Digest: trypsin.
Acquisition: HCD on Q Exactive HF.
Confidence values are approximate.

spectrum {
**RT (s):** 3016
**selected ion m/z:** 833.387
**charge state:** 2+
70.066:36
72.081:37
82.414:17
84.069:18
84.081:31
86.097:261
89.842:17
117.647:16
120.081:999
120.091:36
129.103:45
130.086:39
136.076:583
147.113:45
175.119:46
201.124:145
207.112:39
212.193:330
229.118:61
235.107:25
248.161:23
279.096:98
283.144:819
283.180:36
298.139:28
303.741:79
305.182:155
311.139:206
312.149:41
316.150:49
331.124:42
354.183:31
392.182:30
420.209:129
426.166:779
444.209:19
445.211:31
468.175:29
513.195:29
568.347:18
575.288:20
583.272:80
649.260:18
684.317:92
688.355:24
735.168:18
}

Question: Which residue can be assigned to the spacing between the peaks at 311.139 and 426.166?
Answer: Between the peaks lies a gap of 115.027, matching aspartate (D), for which the residue mass is 115.027.

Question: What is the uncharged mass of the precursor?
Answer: Using (m/z − 1.00728) × 2, the mass is 1664.759 Da.

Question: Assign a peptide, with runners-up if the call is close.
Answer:
1) FYDLSGGEITYDGTK: 0.99

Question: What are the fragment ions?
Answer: 147.113 (y(1)); 248.161 (y(2)); 305.182 (y(3)); 420.209 (y(4)); 583.272 (y(5)); 684.317 (y(6)); 311.139 (b(2)); 426.166 (b(3)); 129.103 (y(1)-H2O); 130.086 (y(1)-NH3); 283.144 (a(2)); 201.124 (int(LS)); 229.118 (int(DL)); 279.096 (int(YD)); 298.139 (int(DLS-H2O)); 316.150 (int(DLS)); 331.124 (int(SGGE)); 392.182 (int(YDL)); 84.081 (K-NH3 immonium); 86.097 (L/I immonium); 120.081 (F immonium); 136.076 (Y immonium)

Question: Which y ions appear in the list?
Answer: y1, y2, y3, y4, y5 and y6.

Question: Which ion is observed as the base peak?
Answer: Assignment for m/z 120.081: F immonium, i.e. the immonium ion of phenylalanine.

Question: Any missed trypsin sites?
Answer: There are none.

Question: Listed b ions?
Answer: b2 and b3.